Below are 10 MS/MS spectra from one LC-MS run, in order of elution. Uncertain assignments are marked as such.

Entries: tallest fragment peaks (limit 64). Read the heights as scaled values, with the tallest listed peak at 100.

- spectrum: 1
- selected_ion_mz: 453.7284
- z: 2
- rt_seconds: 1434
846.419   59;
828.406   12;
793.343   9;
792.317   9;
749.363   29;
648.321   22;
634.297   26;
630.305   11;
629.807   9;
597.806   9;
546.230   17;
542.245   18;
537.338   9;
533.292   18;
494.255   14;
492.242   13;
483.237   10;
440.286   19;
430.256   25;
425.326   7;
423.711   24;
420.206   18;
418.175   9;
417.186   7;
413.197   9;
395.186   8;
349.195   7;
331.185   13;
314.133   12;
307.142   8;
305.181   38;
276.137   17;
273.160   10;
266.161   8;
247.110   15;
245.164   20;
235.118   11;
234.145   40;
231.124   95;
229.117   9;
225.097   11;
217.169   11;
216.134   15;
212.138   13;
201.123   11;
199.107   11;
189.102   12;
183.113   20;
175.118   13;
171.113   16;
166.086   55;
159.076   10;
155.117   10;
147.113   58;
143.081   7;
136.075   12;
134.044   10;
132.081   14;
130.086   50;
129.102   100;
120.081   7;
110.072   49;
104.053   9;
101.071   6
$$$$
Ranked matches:
  KM[+15.9949]HEAFK [high, 95%]
Fragment annotation: imm(M) 104.053, imm(H) 110.072, imm(F) 120.081, y1-H2O 129.102, y1-NH3 130.086, y1 147.113, b2-CH4SO 212.138, b2 276.137, b5++ 307.142, b3-H2O 395.186, b3 413.197, y4 494.255, b4 542.245
Likely co-fragmented peptide: VM[+15.9949]KHPTDLDASK [z=3] - y2 234.145, b2 247.110, y3 305.181, y4 420.206, y5 533.292, y6 648.321, y7 749.363, y8 846.419

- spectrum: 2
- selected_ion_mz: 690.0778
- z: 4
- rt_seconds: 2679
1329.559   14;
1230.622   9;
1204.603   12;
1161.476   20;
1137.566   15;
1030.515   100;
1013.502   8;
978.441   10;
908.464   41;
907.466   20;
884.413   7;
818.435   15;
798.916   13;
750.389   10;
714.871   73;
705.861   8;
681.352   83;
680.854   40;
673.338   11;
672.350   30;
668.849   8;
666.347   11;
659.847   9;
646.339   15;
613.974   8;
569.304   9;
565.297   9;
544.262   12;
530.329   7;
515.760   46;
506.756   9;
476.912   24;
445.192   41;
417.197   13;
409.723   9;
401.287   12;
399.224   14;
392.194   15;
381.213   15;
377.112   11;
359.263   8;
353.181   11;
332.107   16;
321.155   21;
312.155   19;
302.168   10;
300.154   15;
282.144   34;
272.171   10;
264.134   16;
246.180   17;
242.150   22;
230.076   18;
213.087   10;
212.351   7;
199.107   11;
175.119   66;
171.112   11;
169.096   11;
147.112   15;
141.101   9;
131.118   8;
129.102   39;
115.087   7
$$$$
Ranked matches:
  GGDM[+15.9949]SEEKPVDPAPTTVPDGENKKDK [high, 90%]
Fragment annotation: y1-H2O 129.102, y1 147.112, b3 230.076, int(PTT-H2O) 282.144, int(PTT) 300.154, int(PVD) 312.155, b4 377.112, y6++ 381.213, int(PTTV) 399.224, y7++ 409.723, y13+++ 476.912, y9-H2O++ 506.756, y9++ 515.760, y10++ 565.297, y12++ 666.347, y13-H2O++ 705.861, y13++ 714.871, y14++ 750.389, y15++ 798.916, y7 818.435, y9-NH3 1013.502, y9 1030.515, b11 1161.476, y11 1230.622, b13 1329.559

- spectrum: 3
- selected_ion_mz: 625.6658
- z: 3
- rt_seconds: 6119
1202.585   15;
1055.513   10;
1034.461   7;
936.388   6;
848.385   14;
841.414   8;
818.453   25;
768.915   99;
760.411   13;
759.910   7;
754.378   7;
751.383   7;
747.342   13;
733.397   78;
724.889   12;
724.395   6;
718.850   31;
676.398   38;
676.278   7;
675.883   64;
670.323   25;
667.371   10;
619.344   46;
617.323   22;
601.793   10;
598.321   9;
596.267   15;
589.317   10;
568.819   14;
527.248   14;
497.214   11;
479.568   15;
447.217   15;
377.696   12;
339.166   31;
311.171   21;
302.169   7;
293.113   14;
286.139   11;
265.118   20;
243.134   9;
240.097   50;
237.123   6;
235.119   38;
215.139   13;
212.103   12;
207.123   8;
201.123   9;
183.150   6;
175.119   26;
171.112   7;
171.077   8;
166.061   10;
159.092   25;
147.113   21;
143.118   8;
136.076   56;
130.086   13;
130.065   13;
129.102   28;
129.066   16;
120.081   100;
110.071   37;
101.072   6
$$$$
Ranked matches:
  [-17.0265]-QQVADLTAQLHELNRR [high, 90%]
Fragment annotation: imm(Q) 101.072, imm(H) 110.071, int(VA-CO) 143.118, int(VA) 171.112, y1 175.119, a2 212.103, int(LT) 215.139, b2 240.097, int(EL) 243.134, int(VAD) 286.139, a3 311.171, b3 339.166, y9++ 568.819, y10++ 619.344, y11-NH3++ 667.371, y11++ 675.883, y12-H2O++ 724.395, y12-NH3++ 724.889, y12++ 733.397, y13-H2O++ 759.910, y13-NH3++ 760.411, y13++ 768.915, y14++ 818.453

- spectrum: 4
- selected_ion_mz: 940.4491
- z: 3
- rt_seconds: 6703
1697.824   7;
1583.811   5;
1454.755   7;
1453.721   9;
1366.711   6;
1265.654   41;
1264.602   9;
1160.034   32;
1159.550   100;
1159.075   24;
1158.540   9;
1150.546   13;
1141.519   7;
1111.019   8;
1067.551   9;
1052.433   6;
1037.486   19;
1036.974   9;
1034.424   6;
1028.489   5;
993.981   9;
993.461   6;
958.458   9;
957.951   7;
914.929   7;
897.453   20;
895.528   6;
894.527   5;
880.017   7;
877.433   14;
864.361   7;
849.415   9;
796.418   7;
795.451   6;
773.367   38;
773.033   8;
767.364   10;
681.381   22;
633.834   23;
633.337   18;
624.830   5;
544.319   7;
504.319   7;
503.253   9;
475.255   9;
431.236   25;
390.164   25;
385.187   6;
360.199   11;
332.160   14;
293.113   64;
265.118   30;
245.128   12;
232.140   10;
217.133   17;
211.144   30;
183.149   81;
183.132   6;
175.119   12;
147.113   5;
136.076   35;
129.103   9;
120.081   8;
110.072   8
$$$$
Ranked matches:
  YEPIPFSASMNESTPTGITDHIAQGR [very high, 99%]
Fragment annotation: imm(H) 110.072, imm(F) 120.081, imm(Y) 136.076, y1 175.119, int(PI-CO) 183.149, int(PI) 211.144, int(PF-CO) 217.133, y2 232.140, int(PF) 245.128, a2 265.118, b2 293.113, int(PFS) 332.160, y3 360.199, b3 390.164, y4 431.236, a4 475.255, b4 503.253, y5 544.319, y12-NH3++ 624.830, y12++ 633.337, y12++ isotope 633.834, y6 681.381, y7 796.418, y8 897.453, y18++ 957.951, y18++ isotope 958.458, y19++ 993.461, y20-NH3++ 1028.489, y20++ 1036.974, y10 1067.551, y22-NH3++ 1150.546, y12 1265.654, y13 1366.711, y14 1453.721

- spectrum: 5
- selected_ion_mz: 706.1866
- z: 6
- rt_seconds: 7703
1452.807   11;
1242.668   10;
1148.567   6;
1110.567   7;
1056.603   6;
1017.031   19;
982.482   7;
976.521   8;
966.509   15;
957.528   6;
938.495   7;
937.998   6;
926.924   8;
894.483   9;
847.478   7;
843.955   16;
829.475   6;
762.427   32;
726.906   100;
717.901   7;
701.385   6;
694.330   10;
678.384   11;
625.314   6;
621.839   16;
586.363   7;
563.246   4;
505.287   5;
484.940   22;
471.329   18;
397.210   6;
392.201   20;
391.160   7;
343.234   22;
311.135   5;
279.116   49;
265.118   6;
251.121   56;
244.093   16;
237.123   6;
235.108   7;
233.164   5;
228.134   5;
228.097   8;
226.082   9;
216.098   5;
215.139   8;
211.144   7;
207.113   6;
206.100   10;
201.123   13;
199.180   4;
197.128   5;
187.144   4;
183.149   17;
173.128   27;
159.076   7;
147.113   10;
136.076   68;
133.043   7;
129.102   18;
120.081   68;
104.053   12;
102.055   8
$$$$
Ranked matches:
  MFILDKVEGDTC[+57.0215]SLNEFSITGSTYAPIGEVQKDDKPVK [very high, 99%]
Fragment annotation: imm(E) 102.055, imm(M) 104.053, imm(F) 120.081, y1-H2O 129.102, imm(C(cam)) 133.043, imm(Y) 136.076, y1 147.113, int(TG) 159.076, int(SL-CO) 173.128, int(PI-CO) 183.149, int(IT-CO) 187.144, int(PV) 197.128, int(SL) 201.123, int(FS-CO) 207.113, int(PI) 211.144, int(IT) 215.139, int(NE-CO) 216.098, int(NE-H2O) 226.082, int(LN) 228.134, int(FS) 235.108, int(TY-CO) 237.123, int(NE) 244.093, a2 251.121, int(TY) 265.118, b2 279.116, y3 343.234, int(NEF) 391.160, b3 392.201, int(PIGE) 397.210, y4 471.329, y13+++ 484.940, b4 505.287, y5 586.363, y11++ 621.839, b11++ 625.314, y12++ 678.384, y6 701.385, y13-H2O++ 717.901, y13++ 726.906, y14++ 762.427, y7 829.475, y15++ 843.955, b7 847.478, y16++ 894.483, b16++ 926.924, y17++ 937.998, y17++ isotope 938.495, y8 957.528, y18++ 966.509, b8 976.521, y19++ 1017.031, y9 1056.603, b10 1148.567, y11 1242.668, y13 1452.807

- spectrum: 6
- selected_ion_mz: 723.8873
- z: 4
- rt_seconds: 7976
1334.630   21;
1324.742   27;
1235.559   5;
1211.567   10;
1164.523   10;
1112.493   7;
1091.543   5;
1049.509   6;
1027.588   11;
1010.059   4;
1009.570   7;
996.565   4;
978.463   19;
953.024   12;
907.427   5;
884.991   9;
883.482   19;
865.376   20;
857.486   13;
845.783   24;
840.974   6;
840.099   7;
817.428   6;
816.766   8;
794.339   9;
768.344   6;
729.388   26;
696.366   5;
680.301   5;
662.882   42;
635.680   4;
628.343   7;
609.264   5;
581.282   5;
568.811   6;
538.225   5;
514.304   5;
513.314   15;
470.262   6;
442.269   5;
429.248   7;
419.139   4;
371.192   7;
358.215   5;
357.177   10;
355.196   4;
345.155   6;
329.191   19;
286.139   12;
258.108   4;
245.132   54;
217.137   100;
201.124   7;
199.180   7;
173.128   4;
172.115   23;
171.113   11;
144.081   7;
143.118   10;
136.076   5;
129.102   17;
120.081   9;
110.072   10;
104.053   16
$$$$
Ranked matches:
  MLISSEDVLHSWAVPSLGLKTDAIPGR [very high, 99%]
Fragment annotation: imm(M) 104.053, imm(H) 110.072, int(AV-CO) 143.118, int(AV) 171.113, int(IS-CO) 173.128, int(IS) 201.124, a2 217.137, b2 245.132, y3 329.191, int(SWA) 345.155, int(AVPS) 355.196, b3 358.215, int(SSED) 419.139, y8++ 429.248, y4 442.269, y5 513.314, y10++ 514.304, y6 628.343, y18+++ 635.680, y13++ 662.882, y7 729.388, y23+++ 816.766, y16++ 840.974, y24+++ 845.783, y8 857.486, y25+++ 883.482, y18++ 953.024, y19++ 1009.570, y10 1027.588, y13 1324.742

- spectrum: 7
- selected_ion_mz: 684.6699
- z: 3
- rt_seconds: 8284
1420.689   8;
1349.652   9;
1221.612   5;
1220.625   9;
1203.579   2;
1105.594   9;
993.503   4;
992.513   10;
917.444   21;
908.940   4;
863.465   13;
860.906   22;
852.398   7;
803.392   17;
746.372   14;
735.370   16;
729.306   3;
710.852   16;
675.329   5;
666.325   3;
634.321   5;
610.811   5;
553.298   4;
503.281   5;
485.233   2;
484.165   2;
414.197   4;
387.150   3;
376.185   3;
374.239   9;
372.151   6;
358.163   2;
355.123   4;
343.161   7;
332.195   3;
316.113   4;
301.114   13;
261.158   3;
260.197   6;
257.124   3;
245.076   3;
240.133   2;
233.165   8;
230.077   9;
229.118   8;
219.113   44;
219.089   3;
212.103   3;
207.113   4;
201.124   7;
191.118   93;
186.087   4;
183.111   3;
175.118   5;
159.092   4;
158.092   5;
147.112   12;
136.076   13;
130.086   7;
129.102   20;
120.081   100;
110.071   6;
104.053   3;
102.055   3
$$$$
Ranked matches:
  AFLDNAAEDLEKTMENLK [very high, 99%]
Fragment annotation: imm(E) 102.055, imm(M) 104.053, imm(F) 120.081, y1-H2O 129.102, y1-NH3 130.086, y1 147.112, int(NA-CO) 158.092, int(NA) 186.087, a2 191.118, int(LD-CO) 201.124, b2 219.113, int(LD) 229.118, int(DN) 230.077, int(FL-CO) 233.165, int(ED) 245.076, int(NAA) 257.124, y2 260.197, int(FL) 261.158, int(DNA) 301.114, int(AED) 316.113, b3 332.195, int(LDN) 343.161, int(EDL) 358.163, int(DNAA) 372.151, y3 374.239, int(FLD) 376.185, int(AAED) 387.150, int(LDNA) 414.197, y4 503.281, y9++ 553.298, y10++ 610.811, y5 634.321, y11-H2O++ 666.325, y11++ 675.329, y12++ 710.852, y6 735.370, y13++ 746.372, y14++ 803.392, y15-NH3++ 852.398, y15++ 860.906, y7 863.465, y16-NH3++ 908.940, y16++ 917.444, y8 992.513, y9 1105.594, y10-NH3 1203.579, y10 1220.625, y11 1349.652, y12 1420.689

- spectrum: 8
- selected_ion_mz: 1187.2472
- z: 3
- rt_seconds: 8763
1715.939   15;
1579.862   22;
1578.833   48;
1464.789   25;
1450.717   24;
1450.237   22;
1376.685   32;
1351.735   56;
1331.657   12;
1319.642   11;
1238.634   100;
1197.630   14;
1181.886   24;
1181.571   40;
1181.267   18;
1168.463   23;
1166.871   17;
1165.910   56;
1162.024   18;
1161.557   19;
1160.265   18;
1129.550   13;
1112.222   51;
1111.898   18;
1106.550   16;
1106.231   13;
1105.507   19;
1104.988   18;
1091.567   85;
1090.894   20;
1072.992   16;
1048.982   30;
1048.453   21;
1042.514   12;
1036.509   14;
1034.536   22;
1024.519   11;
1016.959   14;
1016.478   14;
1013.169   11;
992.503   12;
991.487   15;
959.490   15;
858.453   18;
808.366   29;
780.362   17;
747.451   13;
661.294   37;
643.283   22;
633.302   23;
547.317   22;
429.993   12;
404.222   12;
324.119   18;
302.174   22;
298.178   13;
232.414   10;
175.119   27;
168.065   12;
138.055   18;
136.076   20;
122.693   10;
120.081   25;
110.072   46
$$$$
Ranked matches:
  [-17.0265]-QDPLSHFNMDTLLM[+15.9949]TTHNLLFGGTETVGTTLR [moderate, 80%]
  [-17.0265]-QDPLSHFNM[+15.9949]DTLLMTTHNLLFGGTETVGTTLR [very low, 10%]
These differ only in where the modification sits.
Fragment annotation, taking the likeliest candidate: imm(H) 110.072, imm(F) 120.081, y1 175.119, int(PLS) 298.178, b3 324.119, y5 547.317, a6 633.302, b6-H2O 643.283, b6 661.294, a7 780.362, b7 808.366, y16++ 858.453, y18++ 959.490, y19-NH3++ 1024.519, y10 1034.536, b18++ 1048.453, y11 1091.567, b19++ 1104.988, b20++ 1161.557, prec-CH4SO+++ 1165.910, b10 1168.463, prec-NH3+++ 1181.571, y12 1238.634, y24++ 1319.642, y13 1351.735, y25++ 1376.685, y26++ 1450.237, y14 1464.789, y15 1578.833, y16 1715.939

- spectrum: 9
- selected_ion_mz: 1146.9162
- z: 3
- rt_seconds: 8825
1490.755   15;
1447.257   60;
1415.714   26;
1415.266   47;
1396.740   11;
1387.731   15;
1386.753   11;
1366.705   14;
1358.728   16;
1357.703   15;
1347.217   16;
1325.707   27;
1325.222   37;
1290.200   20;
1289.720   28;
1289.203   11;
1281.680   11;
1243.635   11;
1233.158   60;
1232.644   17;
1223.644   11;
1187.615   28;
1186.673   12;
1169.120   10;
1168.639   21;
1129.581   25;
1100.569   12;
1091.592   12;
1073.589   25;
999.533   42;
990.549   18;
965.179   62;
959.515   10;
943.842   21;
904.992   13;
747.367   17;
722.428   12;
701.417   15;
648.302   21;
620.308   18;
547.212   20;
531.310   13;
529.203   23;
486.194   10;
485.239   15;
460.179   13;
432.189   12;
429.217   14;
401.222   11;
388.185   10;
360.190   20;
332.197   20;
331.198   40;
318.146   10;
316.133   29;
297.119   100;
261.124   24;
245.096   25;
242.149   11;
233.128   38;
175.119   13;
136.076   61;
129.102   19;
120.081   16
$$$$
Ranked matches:
  [-17.0265]-QGQYSPM[+15.9949]AIEEQVAVIYAGVRGYLDKLEPSK [high, 90%]
Fragment annotation: y1-H2O 129.102, imm(Y) 136.076, b3 297.119, int(PM[+15.9949]A) 316.133, y3 331.198, int(PM[+15.9949]AI) 429.217, a4 432.189, b4 460.179, b5-H2O 529.203, b5 547.212, y6 701.417, y16++ 904.992, y22-H2O++ 1223.644, y22++ 1232.644, y23++ 1289.203, y12-H2O 1386.753, y12-NH3 1387.731

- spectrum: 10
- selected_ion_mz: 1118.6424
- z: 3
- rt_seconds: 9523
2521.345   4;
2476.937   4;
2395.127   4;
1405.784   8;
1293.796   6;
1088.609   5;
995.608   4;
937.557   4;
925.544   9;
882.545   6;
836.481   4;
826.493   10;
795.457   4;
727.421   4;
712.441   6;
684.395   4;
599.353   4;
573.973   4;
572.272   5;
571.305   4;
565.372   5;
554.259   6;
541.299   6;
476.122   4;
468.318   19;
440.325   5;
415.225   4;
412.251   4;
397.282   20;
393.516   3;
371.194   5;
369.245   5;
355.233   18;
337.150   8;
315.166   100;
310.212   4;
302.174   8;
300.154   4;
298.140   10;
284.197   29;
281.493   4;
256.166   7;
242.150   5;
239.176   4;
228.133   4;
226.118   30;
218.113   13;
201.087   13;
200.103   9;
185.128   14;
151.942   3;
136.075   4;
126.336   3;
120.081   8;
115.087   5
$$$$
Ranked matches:
  ALVIAPLFGIAQVVYFLGIAESLLGLLQEPQA [high, 90%]
Fragment annotation: imm(F) 120.081, imm(Y) 136.075, b2 185.128, y2-H2O 200.103, y2-NH3 201.087, y2 218.113, int(PQ) 226.118, int(QV) 228.133, int(LQ) 242.150, b3 284.197, y3-NH3 298.140, y3 315.166, int(LLQ) 355.233, int(LQE) 371.194, b4 397.282, a5 440.325, b5 468.318, y5-H2O 554.259, b6 565.372, y5 572.272, int(PLFGIA) 599.353, b9 882.545, b13 1293.796

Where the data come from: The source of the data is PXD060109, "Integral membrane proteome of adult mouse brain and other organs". The analysed material came from Mus musculus. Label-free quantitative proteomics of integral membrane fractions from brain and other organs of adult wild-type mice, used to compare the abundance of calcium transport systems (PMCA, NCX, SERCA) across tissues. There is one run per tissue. enzyme=trypsin.